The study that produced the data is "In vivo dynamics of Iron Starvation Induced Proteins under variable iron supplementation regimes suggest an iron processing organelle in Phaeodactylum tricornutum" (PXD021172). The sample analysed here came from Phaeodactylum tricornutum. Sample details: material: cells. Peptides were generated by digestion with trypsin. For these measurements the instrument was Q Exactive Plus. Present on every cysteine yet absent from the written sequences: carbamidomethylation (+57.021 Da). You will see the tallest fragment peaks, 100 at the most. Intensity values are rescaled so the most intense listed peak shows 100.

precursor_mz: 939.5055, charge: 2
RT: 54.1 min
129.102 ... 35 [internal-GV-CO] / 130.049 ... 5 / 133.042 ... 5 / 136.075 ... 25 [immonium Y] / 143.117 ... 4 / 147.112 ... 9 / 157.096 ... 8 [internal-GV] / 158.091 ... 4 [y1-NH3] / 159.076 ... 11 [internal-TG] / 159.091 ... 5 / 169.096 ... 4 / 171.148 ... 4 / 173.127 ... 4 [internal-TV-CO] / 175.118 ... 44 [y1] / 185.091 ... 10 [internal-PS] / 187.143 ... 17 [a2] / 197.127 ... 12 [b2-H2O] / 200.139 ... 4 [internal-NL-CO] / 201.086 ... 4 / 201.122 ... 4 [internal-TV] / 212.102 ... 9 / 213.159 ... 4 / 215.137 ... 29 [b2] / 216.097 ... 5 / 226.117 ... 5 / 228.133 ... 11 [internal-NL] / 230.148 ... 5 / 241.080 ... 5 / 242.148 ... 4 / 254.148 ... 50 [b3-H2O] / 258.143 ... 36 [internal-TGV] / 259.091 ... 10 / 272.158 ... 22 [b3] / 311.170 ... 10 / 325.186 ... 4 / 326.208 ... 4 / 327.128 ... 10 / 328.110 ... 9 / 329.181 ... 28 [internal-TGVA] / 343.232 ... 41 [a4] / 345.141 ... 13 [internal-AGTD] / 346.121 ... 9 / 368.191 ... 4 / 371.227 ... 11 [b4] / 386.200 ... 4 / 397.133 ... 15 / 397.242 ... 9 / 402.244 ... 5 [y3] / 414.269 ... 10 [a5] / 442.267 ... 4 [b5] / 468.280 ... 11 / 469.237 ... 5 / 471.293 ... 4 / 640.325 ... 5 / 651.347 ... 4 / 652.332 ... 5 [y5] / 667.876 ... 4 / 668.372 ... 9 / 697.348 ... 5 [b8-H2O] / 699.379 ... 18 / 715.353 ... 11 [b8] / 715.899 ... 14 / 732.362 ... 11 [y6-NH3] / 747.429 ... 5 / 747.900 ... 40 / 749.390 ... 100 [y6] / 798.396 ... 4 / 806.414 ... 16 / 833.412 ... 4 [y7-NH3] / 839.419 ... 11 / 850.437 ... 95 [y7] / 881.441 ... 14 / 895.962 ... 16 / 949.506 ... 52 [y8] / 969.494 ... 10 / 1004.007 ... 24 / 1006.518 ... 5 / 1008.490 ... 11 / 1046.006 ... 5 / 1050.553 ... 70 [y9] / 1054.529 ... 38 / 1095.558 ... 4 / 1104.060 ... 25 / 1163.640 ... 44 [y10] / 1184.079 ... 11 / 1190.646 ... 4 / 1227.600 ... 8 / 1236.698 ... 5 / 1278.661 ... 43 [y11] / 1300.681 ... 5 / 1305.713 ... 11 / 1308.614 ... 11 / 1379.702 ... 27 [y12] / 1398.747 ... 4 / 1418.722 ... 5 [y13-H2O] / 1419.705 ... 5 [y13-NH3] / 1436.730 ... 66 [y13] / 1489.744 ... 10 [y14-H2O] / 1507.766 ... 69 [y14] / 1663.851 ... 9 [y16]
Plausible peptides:
1) ITGVAGTDLTVTPSYNLR (prob. 0.99)
Modifications: none
Calculated monoisotopic mass: 1876.9894 Da
Mass error: +3.7 ppm
Bonds covered: 14 of 17
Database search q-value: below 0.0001
Protein: Gfo/Idh/MocA-like oxidoreductase N-terminal domain-containing protein (PHATRDRAFT_49287, B7GA38)
Precursor neutral mass: 1876.996 Da